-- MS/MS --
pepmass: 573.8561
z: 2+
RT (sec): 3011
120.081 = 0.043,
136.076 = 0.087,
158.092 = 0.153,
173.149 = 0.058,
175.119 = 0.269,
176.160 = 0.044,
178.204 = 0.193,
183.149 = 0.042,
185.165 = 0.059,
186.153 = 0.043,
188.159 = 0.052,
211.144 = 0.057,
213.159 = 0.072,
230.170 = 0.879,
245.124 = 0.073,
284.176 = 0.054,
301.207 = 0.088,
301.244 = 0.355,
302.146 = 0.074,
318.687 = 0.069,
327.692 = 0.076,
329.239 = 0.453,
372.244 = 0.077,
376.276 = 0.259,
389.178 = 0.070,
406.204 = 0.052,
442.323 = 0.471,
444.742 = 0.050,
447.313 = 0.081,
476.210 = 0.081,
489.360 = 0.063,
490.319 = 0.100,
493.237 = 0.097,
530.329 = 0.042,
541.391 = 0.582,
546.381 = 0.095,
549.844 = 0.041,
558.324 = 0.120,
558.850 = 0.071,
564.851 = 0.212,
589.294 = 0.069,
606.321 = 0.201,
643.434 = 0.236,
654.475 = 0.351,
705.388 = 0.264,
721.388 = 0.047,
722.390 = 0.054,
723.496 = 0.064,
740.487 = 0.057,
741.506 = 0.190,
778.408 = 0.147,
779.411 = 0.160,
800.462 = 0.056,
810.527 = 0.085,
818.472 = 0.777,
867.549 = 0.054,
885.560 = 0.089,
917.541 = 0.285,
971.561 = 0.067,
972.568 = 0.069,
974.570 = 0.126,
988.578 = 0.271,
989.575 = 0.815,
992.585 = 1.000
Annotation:
whole tag 230.170
y8 818.472
b3 541.391
b2 442.323
b1 329.239
a1 301.244
b4 654.475
y1 175.119
y7 705.388
parent-H2O 2+ 564.851
y6 606.321
b5 741.506
y1-NH3 158.092
y5 493.237
b7 885.560
b6-H2O 810.527
y5-NH3 476.210
y3-NH3 302.146
y2-NH3 245.124
internal-LV 213.159
y4-NH3 389.178
y6-NH3 589.294
b5-H2O 723.496
internal-LV-CO 185.165
y8-H2O 800.462
b7-H2O 867.549
y4 406.204
Best match: (tmt)-VLVLSSGSR (near certain, 99%)
Matched intensity: 54%
Backbone bonds with an ion: 7 of 8
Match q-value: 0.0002
Protein: ATP-binding cassette sub-family C member 6 (Abcc6, Q9R1S7)
Location: 391-399
Protein's organism: Mus musculus
Order not shown by the fragments: S6-G7

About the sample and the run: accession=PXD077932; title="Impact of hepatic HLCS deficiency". Sample origin: Mus musculus. Sample details: run type: fraction series; material: liver; genotype: Hlcs floxed; time: 24 h fasted; tmt mix: eGFP-injected control and iCre-injected Hlcs liver knockout; fraction: 12. Digest: trypsin. The measurements used Orbitrap Fusion Lumos as the mass spectrometer and HCD for fragmentation.